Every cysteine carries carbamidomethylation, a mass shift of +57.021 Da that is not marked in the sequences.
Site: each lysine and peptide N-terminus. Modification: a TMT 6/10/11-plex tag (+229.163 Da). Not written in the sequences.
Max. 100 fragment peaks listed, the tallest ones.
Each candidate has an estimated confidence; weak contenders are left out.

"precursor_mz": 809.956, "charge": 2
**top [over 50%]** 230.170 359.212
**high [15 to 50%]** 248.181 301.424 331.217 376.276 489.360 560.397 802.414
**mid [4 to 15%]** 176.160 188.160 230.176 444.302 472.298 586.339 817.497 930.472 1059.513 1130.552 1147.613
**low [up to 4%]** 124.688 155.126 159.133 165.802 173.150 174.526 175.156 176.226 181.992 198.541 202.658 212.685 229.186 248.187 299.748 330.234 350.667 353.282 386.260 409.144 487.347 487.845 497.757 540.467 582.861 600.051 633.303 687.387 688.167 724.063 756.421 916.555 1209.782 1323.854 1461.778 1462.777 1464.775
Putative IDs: {"EINTN(deam)QEALK": "high"}
Calculated mass: 1617.8979 Da; Matched intensity: 69%; Bonds covered: 9 of 9; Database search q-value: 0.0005; Source protein: V-type proton ATPase 116 kDa subunit a 1 (Atp6v0a1, Q9Z1G4); Species: Mus musculus; Stretches of unproven order: none
Peak assignments: y1 = 376.276 | y2 = 489.360 | y3 = 560.397 | y5 = 817.497 | y8 = 1147.613 | b1 = 359.212 | b2 = 472.298 | b3 = 586.339 | b4 = 687.387 | b5 = 802.414 | b6 = 930.472 | b7 = 1059.513 | b8 = 1130.552 | a1 = 331.217 | a2 = 444.302 | cleaved tag = 230.170

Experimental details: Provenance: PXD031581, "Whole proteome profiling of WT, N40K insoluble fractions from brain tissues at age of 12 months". This sample is of Mus musculus origin. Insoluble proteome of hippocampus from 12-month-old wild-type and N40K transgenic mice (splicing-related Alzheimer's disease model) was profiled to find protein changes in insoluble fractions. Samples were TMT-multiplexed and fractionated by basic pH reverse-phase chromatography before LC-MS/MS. The sample: run type: fraction series; material: hippocampus; time: 12 months of age; extract: RIPA-insoluble fraction (8 M urea, 2% SDS); tmt mix: wild type and N40K transgenic; fraction: 28. Protease: trypsin. Measured on Q Exactive HF (HCD).